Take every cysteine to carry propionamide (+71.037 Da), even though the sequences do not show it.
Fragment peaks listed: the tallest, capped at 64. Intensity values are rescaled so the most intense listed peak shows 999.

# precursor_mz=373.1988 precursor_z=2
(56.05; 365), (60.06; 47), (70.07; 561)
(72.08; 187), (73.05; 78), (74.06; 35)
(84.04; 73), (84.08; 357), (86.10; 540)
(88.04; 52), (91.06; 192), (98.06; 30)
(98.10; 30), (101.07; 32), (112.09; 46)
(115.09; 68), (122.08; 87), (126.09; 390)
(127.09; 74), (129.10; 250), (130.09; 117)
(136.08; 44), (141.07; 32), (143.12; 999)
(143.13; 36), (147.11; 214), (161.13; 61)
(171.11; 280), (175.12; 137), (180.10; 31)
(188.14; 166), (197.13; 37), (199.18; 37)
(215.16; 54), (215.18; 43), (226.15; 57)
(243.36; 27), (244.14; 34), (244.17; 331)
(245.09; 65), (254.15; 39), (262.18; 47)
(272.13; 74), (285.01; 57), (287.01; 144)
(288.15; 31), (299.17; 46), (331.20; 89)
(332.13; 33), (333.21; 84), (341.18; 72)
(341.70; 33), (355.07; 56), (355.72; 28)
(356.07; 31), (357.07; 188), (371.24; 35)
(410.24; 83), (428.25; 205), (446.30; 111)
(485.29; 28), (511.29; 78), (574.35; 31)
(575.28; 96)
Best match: GLM(+15.99)PSPK
Assignment confidence: 0.99
Other possibilities: n/a
Modifications: oxidation on M3 | Precursor mass error: -1.3 ppm | Bond coverage: 5 of 6 | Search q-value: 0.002 | Neutral mass: 744.383 Da | Order not fixed by the main ion series: G1-L2
Matched peaks:
(56.05; 365) = unknown, (60.06; 47) = unknown, (70.07; 561) = Imm-P
(72.08; 187) = unknown, (73.05; 78) = unknown, (74.06; 35) = unknown
(84.04; 73) = unknown, (84.08; 357) = Imm-K-NH3, (86.10; 540) = Imm-L/I
(88.04; 52) = unknown, (91.06; 192) = unknown, (98.06; 30) = unknown
(98.10; 30) = unknown, (101.07; 32) = unknown, (112.09; 46) = unknown
(115.09; 68) = unknown, (122.08; 87) = unknown, (126.09; 390) = unknown
(127.09; 74) = unknown, (129.10; 250) = y1-H2O, (130.09; 117) = y1-NH3
(136.08; 44) = unknown, (141.07; 32) = unknown, (143.12; 999) = a2
(143.13; 36) = unknown, (147.11; 214) = y1, (161.13; 61) = unknown
(171.11; 280) = b2, (175.12; 137) = unknown, (180.10; 31) = unknown
(188.14; 166) = unknown, (197.13; 37) = unknown, (199.18; 37) = unknown
(215.16; 54) = unknown, (215.18; 43) = unknown, (226.15; 57) = y2-H2O
(243.36; 27) = unknown, (244.14; 34) = unknown, (244.17; 331) = y2
(245.09; 65) = int M(+15.99)P, (254.15; 39) = b3-CH4SO, (262.18; 47) = unknown
(272.13; 74) = unknown, (285.01; 57) = unknown, (287.01; 144) = unknown
(288.15; 31) = y5++, (299.17; 46) = unknown, (331.20; 89) = y3
(332.13; 33) = int M(+15.99)PS, (333.21; 84) = unknown, (341.18; 72) = unknown
(341.70; 33) = unknown, (355.07; 56) = unknown, (355.72; 28) = unknown
(356.07; 31) = unknown, (357.07; 188) = unknown, (371.24; 35) = unknown
(410.24; 83) = y4-H2O, (428.25; 205) = y4, (446.30; 111) = unknown
(485.29; 28) = unknown, (511.29; 78) = y5-CH4SO, (574.35; 31) = unknown
(575.28; 96) = y5

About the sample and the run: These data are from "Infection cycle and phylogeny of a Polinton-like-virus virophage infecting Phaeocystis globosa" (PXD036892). Conditions of this sample: method: Q Exactive HF. Protease for the digest: trypsin. Spectra were acquired by HCD fragmentation.